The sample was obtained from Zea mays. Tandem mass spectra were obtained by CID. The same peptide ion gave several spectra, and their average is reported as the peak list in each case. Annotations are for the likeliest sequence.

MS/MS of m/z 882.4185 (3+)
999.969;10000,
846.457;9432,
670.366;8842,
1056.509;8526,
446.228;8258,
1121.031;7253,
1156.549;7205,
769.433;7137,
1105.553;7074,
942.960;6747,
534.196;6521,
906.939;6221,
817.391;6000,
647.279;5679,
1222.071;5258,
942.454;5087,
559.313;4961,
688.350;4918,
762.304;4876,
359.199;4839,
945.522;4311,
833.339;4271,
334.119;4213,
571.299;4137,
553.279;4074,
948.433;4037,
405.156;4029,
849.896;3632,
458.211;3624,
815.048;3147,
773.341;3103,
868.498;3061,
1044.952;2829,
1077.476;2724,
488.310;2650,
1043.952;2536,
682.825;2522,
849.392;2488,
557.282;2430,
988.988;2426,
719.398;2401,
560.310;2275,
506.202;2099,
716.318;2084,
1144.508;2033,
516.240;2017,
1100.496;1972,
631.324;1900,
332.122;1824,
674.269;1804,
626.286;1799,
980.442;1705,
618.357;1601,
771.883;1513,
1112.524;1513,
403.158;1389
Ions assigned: y3 359.199, y4 446.228, y5 559.313, y6 688.350, y7 817.391, y8 948.433, y9 1077.476, y16²⁺ 906.939, y17²⁺ 942.454, y18²⁺ 999.969, y19²⁺ 1056.509, y20²⁺ 1121.031, y21²⁺ 1156.549, y22²⁺ 1222.071, y22³⁺ 815.048, b3 334.119, b4 405.156, b5 534.196, b6 647.279, b7 762.304, b8 833.339, b12²⁺ 626.286, b13²⁺ 682.825, b16²⁺ 849.392, b19²⁺ 1043.952, b20²⁺ 1100.496, y15-NH3²⁺ 849.896, y20-NH3²⁺ 1112.524, a5 506.202, int MAE 332.122, y5 isotope 560.310, y17²⁺ isotope 942.960
Candidate peptides:
1) AMMAELDAPLHALGFEMEELSPSR: 0.99
Chemical formula: C114H181N29O37S3
Calculated monoisotopic mass: 2644.2335 Da
Explained intensity: 64%
Bonds covered: 16 of 23